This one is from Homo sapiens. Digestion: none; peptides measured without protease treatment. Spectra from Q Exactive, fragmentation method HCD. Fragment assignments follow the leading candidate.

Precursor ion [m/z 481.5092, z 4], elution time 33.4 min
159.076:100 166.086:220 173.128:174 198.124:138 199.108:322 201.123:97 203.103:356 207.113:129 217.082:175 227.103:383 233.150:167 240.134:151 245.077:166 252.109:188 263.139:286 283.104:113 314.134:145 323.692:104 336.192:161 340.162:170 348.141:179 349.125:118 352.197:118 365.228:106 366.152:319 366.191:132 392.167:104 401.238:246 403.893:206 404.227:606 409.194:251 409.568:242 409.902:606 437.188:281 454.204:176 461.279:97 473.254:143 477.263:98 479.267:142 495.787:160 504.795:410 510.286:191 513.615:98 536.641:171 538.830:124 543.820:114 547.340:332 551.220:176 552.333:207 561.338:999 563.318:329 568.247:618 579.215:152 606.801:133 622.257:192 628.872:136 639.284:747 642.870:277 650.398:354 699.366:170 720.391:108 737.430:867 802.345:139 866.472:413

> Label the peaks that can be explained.
ion	m/z
y2 +PS	203.103
y3 +H	340.162
y4 +N	454.204
y5 +N	568.247
y6 +A	639.284
y7 +Y	802.345
b6	737.430
b8^2 +LA	461.279
b9^2 +S	504.795
b10^2 +L	561.338
b11^2 +Y	642.870
y5-NH3	551.220
y6-NH3	622.257
b2-H2O	240.134
b9-H2O^2	495.787
b10-H2O^2	552.333
NNH internal	366.152
ANNH internal	437.188

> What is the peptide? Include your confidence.
KETLKHLASLYANNHPS [99%]

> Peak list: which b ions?
b6, b8, b9, b10 and b11.